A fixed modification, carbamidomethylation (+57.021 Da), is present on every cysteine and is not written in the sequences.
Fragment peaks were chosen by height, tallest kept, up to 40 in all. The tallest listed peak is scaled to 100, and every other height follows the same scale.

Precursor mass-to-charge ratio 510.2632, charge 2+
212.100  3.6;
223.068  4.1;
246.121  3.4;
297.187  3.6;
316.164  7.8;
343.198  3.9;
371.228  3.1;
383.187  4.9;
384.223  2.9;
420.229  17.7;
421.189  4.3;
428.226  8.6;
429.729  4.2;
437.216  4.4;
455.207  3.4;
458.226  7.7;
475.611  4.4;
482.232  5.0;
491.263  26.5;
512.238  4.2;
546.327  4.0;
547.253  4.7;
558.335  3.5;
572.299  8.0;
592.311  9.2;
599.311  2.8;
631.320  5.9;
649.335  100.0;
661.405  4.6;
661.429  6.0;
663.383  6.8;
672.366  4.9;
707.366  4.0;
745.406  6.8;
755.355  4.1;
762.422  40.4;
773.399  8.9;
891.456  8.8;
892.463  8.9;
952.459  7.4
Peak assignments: 420.229 (y3), 491.263 (y4), 592.311 (y5), 649.335 (y6), 762.422 (y7), 891.456 (y8), 631.320 (y6-18), 316.164 (y6-18^2), 343.198 (int(LGTA)), 892.463 (y8 M+1)
Possible peptides:
- GAELGTACLK	firm
PTMs: only the fixed ones; Chemical formula: C42H74N12O15S; Precursor error: +0.1 ppm; Explained intensity: 61%; Source protein: Transcobalamin-2 (TCN2, P20062); Organism: Homo sapiens; Precursor neutral mass: 1018.512 Da

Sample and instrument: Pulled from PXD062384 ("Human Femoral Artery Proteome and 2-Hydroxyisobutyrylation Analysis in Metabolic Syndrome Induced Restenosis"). Sample: Homo sapiens. Proteolysis was carried out with trypsin. Spectrometer: timsTOF Pro. These are deconvoluted peaks, so an ion of higher charge, the precursor included, can appear at its 1+ m/z.